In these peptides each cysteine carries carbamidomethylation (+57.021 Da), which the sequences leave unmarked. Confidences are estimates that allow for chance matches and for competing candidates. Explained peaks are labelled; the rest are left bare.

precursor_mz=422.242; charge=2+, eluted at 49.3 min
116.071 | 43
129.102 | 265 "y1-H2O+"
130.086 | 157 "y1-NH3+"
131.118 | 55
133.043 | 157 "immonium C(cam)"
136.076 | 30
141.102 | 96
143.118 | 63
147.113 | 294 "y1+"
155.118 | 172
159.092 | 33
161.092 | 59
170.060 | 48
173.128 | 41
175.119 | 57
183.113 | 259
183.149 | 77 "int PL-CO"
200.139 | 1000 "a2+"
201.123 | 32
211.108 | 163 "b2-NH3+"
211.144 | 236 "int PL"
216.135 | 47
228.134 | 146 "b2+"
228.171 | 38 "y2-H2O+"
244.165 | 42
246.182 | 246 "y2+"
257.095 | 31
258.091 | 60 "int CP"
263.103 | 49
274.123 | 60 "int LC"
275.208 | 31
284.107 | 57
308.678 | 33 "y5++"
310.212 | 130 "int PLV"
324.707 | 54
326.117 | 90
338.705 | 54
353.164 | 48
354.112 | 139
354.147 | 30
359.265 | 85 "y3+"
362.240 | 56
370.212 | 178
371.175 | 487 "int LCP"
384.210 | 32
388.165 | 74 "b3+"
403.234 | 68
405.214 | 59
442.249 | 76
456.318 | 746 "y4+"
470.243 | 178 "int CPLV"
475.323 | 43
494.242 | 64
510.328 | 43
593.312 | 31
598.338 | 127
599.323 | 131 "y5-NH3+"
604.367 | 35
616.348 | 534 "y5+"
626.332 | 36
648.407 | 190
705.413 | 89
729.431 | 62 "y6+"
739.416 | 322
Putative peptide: NLCPLVK (confident, 99%)
Modifications: only the fixed ones | Monoisotopic mass: 842.4684 Da | Matched intensity: 63% | Bond coverage: 6 of 6 | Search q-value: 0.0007 | Order not fixed by the main ion series: none

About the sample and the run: The proteins underwent trypsin digestion. The fragmentation method was HCD, and the measurements were made on Orbitrap Exploris 480.